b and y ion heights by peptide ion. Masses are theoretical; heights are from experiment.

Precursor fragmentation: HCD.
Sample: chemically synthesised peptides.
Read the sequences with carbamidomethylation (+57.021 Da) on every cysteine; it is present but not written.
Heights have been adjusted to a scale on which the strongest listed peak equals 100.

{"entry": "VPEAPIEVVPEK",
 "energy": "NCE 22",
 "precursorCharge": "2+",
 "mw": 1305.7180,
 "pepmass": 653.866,
 "msms": [[147.11,1,"y1"],[197.13,9,"b2"],[326.17,8,"b3"],[373.21,24,"y3"],[397.21,19,"b4"],[455.77,5,"y8 2+"],[472.28,3,"y4"],[491.28,2,"y9 2+"],[555.81,1,"y10 2+"],[571.34,2,"y5"],[604.33,100,"y11 2+"],[700.39,2,"y6"],[736.39,3,"b7"],[813.47,1,"y7"],[835.46,6,"b8"],[910.52,36,"y8"],[934.52,12,"b9"],[981.56,11,"y9"],[1110.60,14,"y10"],[1207.66,4,"y11"]]}

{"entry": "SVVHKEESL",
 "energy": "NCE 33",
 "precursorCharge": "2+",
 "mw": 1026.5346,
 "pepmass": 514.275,
 "msms": [[110.07,32,"imm. H"],[132.10,28,"y1"],[187.11,100,"b2"],[219.13,40,"y2"],[286.18,7,"b3"],[303.16,1,"y5 2+"],[340.69,2,"b6 2+"],[371.69,60,"y6 2+"],[405.21,9,"b7 2+"],[421.22,75,"y7 2+"],[423.24,18,"b4"],[448.73,13,"b8 2+"],[470.76,7,"y8 2+"],[551.33,11,"b5"],[605.31,71,"y5"],[680.37,13,"b6"],[742.37,89,"y6"],[809.42,19,"b7"],[841.44,53,"y7"],[896.45,8,"b8"]]}

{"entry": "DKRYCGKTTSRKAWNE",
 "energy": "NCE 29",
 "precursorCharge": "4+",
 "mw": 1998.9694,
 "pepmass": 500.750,
 "msms": [[148.06,100,"y1"],[454.72,30,"b7 2+"],[479.90,20,"y12 3+"],[496.25,90,"y8 2+"],[518.27,10,"b13 3+"],[580.30,90,"b14 3+"],[586.29,30,"y14 3+"],[618.31,100,"b15 3+"]]}

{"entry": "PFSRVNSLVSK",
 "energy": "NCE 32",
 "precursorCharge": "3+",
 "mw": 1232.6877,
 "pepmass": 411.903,
 "msms": [[147.11,47,"y1"],[234.14,100,"y2"],[244.63,5,"b4 2+"],[245.13,8,"b2"],[294.17,1,"b5 2+"],[333.21,19,"y3"],[351.19,10,"b6 2+"],[394.71,34,"b7 2+"],[446.30,3,"y4"],[451.25,5,"b8 2+"],[488.26,3,"b4"],[495.29,43,"y9 2+"],[533.33,5,"y5"],[568.82,82,"y10 2+"],[587.33,2,"b5"],[647.37,3,"y6"],[701.37,5,"b6"],[746.44,3,"y7"],[788.40,31,"b7"],[901.49,24,"b8"],[1000.56,2,"b9"]]}

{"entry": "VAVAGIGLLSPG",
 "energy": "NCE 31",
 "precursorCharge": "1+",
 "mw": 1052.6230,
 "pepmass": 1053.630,
 "msms": [[171.11,16,"b2"],[173.09,32,"y2"],[260.12,18,"y3"],[270.18,26,"b3"],[341.22,54,"b4"],[398.24,70,"b5"],[511.32,84,"b6"],[568.35,100,"b7"],[681.43,99,"b8"],[794.51,27,"b9"],[881.55,10,"b10"]]}

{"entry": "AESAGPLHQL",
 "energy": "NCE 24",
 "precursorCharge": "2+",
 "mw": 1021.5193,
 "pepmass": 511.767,
 "msms": [[201.09,60,"b2"],[260.16,2,"y2"],[288.12,19,"b3"],[304.18,3,"y5 2+"],[332.69,8,"y6 2+"],[359.16,6,"b4"],[368.21,3,"y7 2+"],[397.22,10,"y3"],[411.73,25,"y8 2+"],[416.18,7,"b5"],[446.22,3,"b9 2+"],[476.25,6,"y9 2+"],[510.30,1,"y4"],[607.36,30,"y5"],[626.31,1,"b7"],[664.38,69,"y6"],[735.41,27,"y7"],[763.37,3,"b8"],[822.45,100,"y8"]]}

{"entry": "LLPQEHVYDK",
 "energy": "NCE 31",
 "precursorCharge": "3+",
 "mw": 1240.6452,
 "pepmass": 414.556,
 "msms": [[147.11,46,"y1"],[227.18,33,"b2"],[262.14,53,"y2"],[262.64,1,"y4 2+"],[331.17,5,"y5 2+"],[395.69,1,"y6 2+"],[425.20,58,"y3"],[459.72,8,"y7 2+"],[508.25,100,"y8 2+"],[524.27,27,"y4"],[564.79,2,"y9 2+"],[661.33,25,"y5"],[790.37,37,"y6"],[918.43,24,"y7"],[1015.48,1,"y8"]]}

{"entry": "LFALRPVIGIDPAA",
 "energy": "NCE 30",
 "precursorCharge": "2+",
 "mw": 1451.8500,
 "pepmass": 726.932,
 "msms": [[161.09,5,"y2"],[258.14,90,"y3"],[261.16,15,"b2"],[332.20,8,"b3"],[373.17,19,"y4"],[399.26,5,"b7 2+"],[455.80,2,"b8 2+"],[484.31,4,"b9 2+"],[598.36,7,"b11 2+"],[601.38,13,"b5"],[646.89,3,"b12 2+"],[656.36,3,"y7"],[797.50,12,"b7"],[910.59,14,"b8"],[967.61,12,"b9"],[1008.58,4,"y10"],[1080.69,29,"b10"],[1121.67,3,"y11"],[1192.70,7,"y12"],[1195.72,100,"b11"]]}

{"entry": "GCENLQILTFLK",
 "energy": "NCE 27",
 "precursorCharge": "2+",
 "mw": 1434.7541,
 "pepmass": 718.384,
 "msms": [[147.11,21,"y1"],[218.06,63,"b2"],[260.20,19,"y2"],[347.10,18,"b3"],[407.27,33,"y3"],[461.14,13,"b4"],[508.31,68,"y4"],[574.23,31,"b5"],[609.86,3,"y10 2+"],[621.40,64,"y5"],[689.87,10,"y11 2+"],[702.29,7,"b6"],[734.48,65,"y6"],[815.37,11,"b7"],[862.54,100,"y7"],[928.46,7,"b8"],[975.62,50,"y8"],[1029.50,4,"b9"],[1089.67,63,"y9"],[1176.57,2,"b10"],[1218.71,72,"y10"],[1289.66,3,"b11"]]}